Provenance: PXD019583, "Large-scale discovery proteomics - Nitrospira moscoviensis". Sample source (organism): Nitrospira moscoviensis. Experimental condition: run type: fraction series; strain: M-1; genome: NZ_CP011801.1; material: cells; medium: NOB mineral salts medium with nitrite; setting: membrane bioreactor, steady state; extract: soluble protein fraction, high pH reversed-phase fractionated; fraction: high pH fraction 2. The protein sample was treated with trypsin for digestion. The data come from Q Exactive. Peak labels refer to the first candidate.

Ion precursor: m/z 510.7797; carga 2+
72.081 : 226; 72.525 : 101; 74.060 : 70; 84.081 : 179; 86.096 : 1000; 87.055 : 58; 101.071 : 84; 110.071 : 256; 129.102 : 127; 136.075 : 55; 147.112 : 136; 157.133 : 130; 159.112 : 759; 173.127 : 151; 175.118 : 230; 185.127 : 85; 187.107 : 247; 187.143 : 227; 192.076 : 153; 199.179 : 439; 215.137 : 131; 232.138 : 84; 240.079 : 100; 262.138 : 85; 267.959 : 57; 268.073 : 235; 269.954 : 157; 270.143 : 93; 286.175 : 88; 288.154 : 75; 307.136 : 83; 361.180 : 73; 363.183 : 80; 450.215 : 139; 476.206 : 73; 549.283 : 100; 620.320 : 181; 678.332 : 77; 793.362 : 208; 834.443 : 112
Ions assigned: 86.096 (imm(L/I)), 159.112 (a2), 187.107 (b2), 187.143 (int TL-CO), 72.081 (imm(V)), 620.320 (y6), 84.081 (imm(K-NH3)), 450.215 (y4), 147.112 (y1), 215.137 (int TL), 157.133 (int LA-CO), 129.102 (y1-H2O), 834.443 (y8), 549.283 (y5), 270.143 (b3-H2O), 286.175 (int TLA), 185.127 (int LA), 262.138 (y2), 363.183 (y3), 288.154 (b3), 74.060 (imm(T))
Candidate: SVTLAVSTDK, probability 99%
Calculated mass: 1019.5499 Da; Mass error: -4.9 ppm; Explained intensity: 61%; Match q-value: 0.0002; Protein match: Ribosome maturation factor RimP (yhbC, A0A0K2GJ05); Position in protein: 132-141; Taxon: Nitrospira moscoviensis